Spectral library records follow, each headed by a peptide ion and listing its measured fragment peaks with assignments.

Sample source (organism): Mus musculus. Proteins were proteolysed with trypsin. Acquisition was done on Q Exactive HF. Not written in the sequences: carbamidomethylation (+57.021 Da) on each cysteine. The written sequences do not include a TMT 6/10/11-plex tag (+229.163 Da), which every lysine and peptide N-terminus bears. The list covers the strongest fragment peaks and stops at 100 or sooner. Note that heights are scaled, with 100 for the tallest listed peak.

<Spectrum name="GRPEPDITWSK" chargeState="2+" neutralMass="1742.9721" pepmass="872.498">
<m_z>110.072 112.088 136.076 155.126 156.123 158.136 159.092 159.133 173.150 175.119 176.160 186.153 188.160 213.088 214.123 214.134 227.103 230.171 272.124 285.213 287.192 304.219 313.209 315.259 326.172 326.192 342.130 343.255 361.713 376.276 388.240 398.271 401.272 409.209 414.256 426.235 426.267 427.219 441.238 442.250 443.294 456.341 463.308 506.250 513.324 527.376 536.276 539.299 539.341 541.318 617.326 624.367 641.394 649.388 652.364 655.438 668.382 669.389 750.435 769.430 783.468 784.466 795.435 797.454 797.952 809.491 812.442 829.404 830.412 840.474 840.971 842.977 863.523 863.982 864.459 865.447 881.471 932.239 994.553 1068.612 1075.602 1139.615 1253.677 1254.697 1301.697 1302.701 1341.724 1369.720 1386.726 1387.728 1514.819 1523.801 1526.819 1542.822 1568.820 1569.837 1572.842 1585.849 1586.853 1587.861</m_z>
<int>2 2 6 2 2 2 6 2 7 7 9 7 8 9 8 2 6 100 2 3 8 3 3 3 3 2 3 6 3 36 3 10 41 2 6 4 18 2 3 28 24 4 24 6 10 8 2 2 10 13 4 7 15 16 13 5 3 24 11 4 6 6 2 2 3 10 2 8 9 2 10 2 18 11 11 12 47 2 2 3 14 12 2 2 3 7 2 2 8 11 3 3 3 2 3 10 7 3 25 31</int>
<ann>"" "immonium R-NH3" "" "" "" "" "immonium W" "" "" "" "" "" "" "" "" "" "" "whole tag" "" "" "b1" "" "" "" "internal PDI" "" "internal EPD" "" "" "y1" "" "" "" "" "" "" "b2-NH3" "internal PDIT" "b6²⁺" "" "b2" "" "y2" "" "" "" "" "b8-H2O²⁺" "" "" "" "" "a4" "y3" "b4-NH3" "" "" "b4" "y4" "" "" "" "" "" "" "" "" "" "" "" "" "" "y5" "prec-NH3²⁺" "" "" "b6" "" "b7" "" "y7" "" "" "" "y9" "" "" "" "" "" "" "" "" "" "" "" "" "" "" ""</ann>
</Spectrum>
Estimated confidence: very high

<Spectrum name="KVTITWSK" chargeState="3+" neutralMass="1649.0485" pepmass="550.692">
<m_z>101.072 112.088 115.087 116.071 120.081 132.081 143.525 158.093 159.092 170.061 173.150 175.119 175.157 176.160 186.153 188.160 190.098 191.119 200.104 204.114 227.603 230.171 247.197 248.181 260.141 276.162 280.221 288.135 294.218 298.119 305.161 305.182 309.190 313.245 315.146 329.755 340.192 343.753 365.239 372.263 376.198 376.277 380.279 385.269 393.234 393.776 394.276 429.300 430.304 432.313 433.311 436.821 450.253 450.819 463.309 479.329 481.304 487.346 491.841 494.049 501.342 521.284 529.371 531.384 532.381 578.316 579.314 580.389 587.430 596.342 649.388 658.500 679.376 686.500 707.371 715.511 746.970 748.476 750.436 761.380 769.538 778.411 787.545 863.519 870.424 872.632 900.630 906.507 928.445 942.471 943.477 944.482 945.475 957.661 964.566 1001.682 1063.635 1335.804 1341.821 1688.915</m_z>
<int>3 8 4 4 27 3 2 14 35 2 4 29 2 3 8 4 7 2 2 2 2 100 7 3 4 2 12 2 19 4 9 2 3 3 4 25 2 13 10 4 2 21 19 6 19 4 41 2 8 3 3 19 2 11 39 3 2 4 2 2 9 7 3 2 3 2 12 3 13 13 21 3 7 7 31 3 17 9 26 3 3 11 9 8 2 3 4 2 4 3 3 13 35 2 8 3 8 3 2 2</int>
<ann>"" "" "" "" "" "" "" "" "immonium W" "" "" "" "" "" "" "" "" "" "" "" "" "whole tag" "" "" "" "" "" "" "b1²⁺" "" "" "" "" "" "" "" "" "b2²⁺" "" "" "" "y1" "" "b3-H2O²⁺" "" "" "b3²⁺" "" "" "" "" "" "" "b4²⁺" "y2" "" "" "" "" "" "b5²⁺" "" "" "" "" "" "" "" "b1" "" "y3" "a2" "" "b2" "" "" "" "" "y4" "" "b3-H2O" "" "b3" "y5" "" "a4" "b4" "" "" "" "" "" "" "" "y6" "b5" "y7" "" "" ""</ann>
</Spectrum>
Estimated confidence: very high

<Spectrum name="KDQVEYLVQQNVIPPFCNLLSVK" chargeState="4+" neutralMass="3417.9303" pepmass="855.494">
<m_z>101.072 120.081 136.076 169.097 175.119 186.124 199.108 217.134 225.098 226.083 228.135 230.171 239.114 240.098 243.109 245.129 257.125 275.081 315.259 337.114 342.180 343.255 351.731 353.158 354.141 371.168 376.276 405.160 415.761 451.298 453.209 465.295 470.236 475.345 502.214 506.320 515.821 519.205 529.317 529.817 562.377 571.233 587.429 597.353 599.229 601.313 602.377 604.292 610.849 611.349 616.257 616.368 632.286 635.364 653.893 667.388 667.891 675.461 688.346 701.346 702.401 702.459 716.927 717.426 725.939 729.340 742.518 745.369 745.442 753.954 781.455 788.546 789.967 814.433 830.513 842.428 844.433 845.489 902.503 902.591 913.463 917.565 929.583 931.471 952.039 975.580 1044.552 1058.629 1062.621 1095.500 1096.493 1132.162 1204.694 1209.694 1221.692 1306.757 1334.774 1367.760 1403.793 1433.843</m_z>
<int>12 12 9 4 4 4 3 5 3 6 6 33 3 10 8 5 6 4 4 5 9 7 11 3 6 5 30 4 6 3 3 6 3 14 4 3 5 4 3 42 34 3 3 11 4 3 4 3 8 86 7 3 4 3 12 7 100 25 5 11 34 6 4 46 7 10 9 9 4 5 25 6 6 4 4 5 4 10 10 6 6 5 4 6 3 3 4 9 7 3 3 4 4 3 11 7 14 3 21 8</int>
<ann>"immonium Q" "immonium F" "immonium Y" "" "" "" "" "internal PF-CO" "" "" "internal QV" "whole tag" "" "" "internal QN" "internal PF" "internal QQ" "internal CN" "" "" "internal QNV" "" "b2²⁺" "" "" "internal QQN" "y1" "internal PFC" "b3²⁺" "" "" "b4²⁺" "internal VQQN" "y2" "internal PPFC" "" "" "internal PFCN" "" "b5²⁺" "y3" "" "b1" "" "" "" "" "" "" "b6²⁺" "internal PPFCN" "" "internal PFCNL" "" "" "" "b7²⁺" "y4" "" "" "y10²⁺" "b2" "" "b8²⁺" "" "internal PPFCNL" "" "internal PFCNLL" "" "" "b9²⁺" "y5" "" "" "b3" "" "" "b10²⁺" "b11²⁺" "y6" "" "" "b4" "" "b12²⁺" "" "" "b5" "y7" "" "" "" "" "y8" "b6" "" "b7" "" "y10" "b8"</ann>
</Spectrum>
Estimated confidence: very high

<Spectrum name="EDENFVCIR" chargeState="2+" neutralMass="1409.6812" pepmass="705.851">
<m_z>101.072 102.056 110.072 112.088 115.087 116.071 120.081 133.044 136.076 156.114 158.093 169.098 173.150 175.119 176.160 186.153 188.160 195.077 212.104 213.088 226.083 229.101 230.171 244.093 245.077 246.127 259.076 260.107 262.121 271.177 274.123 277.085 287.193 288.203 301.244 315.260 331.218 343.255 358.265 359.120 359.214 376.275 386.261 431.207 442.324 447.313 448.234 473.295 474.240 506.188 530.278 530.351 547.304 548.362 554.353 559.341 575.290 587.328 587.371 603.283 628.364 639.438 646.318 646.373 661.449 662.403 667.436 668.438 689.329 694.371 700.420 716.374 717.324 765.448 790.490 791.385 793.442 797.406 808.416 817.415 836.401 845.410 864.395 920.438 935.467 937.457 947.456 963.461 974.448 975.452 1032.483 1052.488 1123.490 1181.519 1235.536 1236.537 1238.555 1252.560 1253.563 1256.574</m_z>
<int>8 16 41 9 8 9 69 18 10 7 14 8 8 62 8 4 12 4 4 3 3 4 100 4 8 30 3 3 3 9 8 3 3 10 3 4 19 12 4 10 18 22 12 16 4 14 9 3 36 4 12 4 8 17 14 7 3 15 3 23 4 3 3 16 4 4 3 3 13 3 4 15 77 3 3 3 10 4 19 4 34 12 52 3 8 36 4 17 8 10 4 14 8 7 4 4 7 12 31 20</int>
<ann>"" "immonium E" "" "immonium R-NH3" "" "" "immonium F" "immonium C(cam)" "" "" "y1-NH3" "" "" "y1" "" "" "" "" "" "" "internal EN-H2O" "" "whole tag" "internal EN" "internal DE" "internal CI-CO" "" "internal VC" "internal NF" "y2-NH3" "internal CI" "" "" "y2" "" "" "a1" "" "" "internal DEN" "b1" "" "" "y3-NH3" "" "" "y3" "" "b2" "internal DENF" "y4-NH3" "" "y4" "" "" "" "a3" "" "" "b3" "" "" "" "" "" "" "" "" "a4" "y5" "" "" "b4" "" "" "y6-NH3" "" "" "y6" "" "a5" "" "b5" "y7-NH3" "a6" "y7" "" "b6" "" "" "" "y8" "b7" "" "" "" "" "" "" ""</ann>
</Spectrum>
Estimated confidence: very high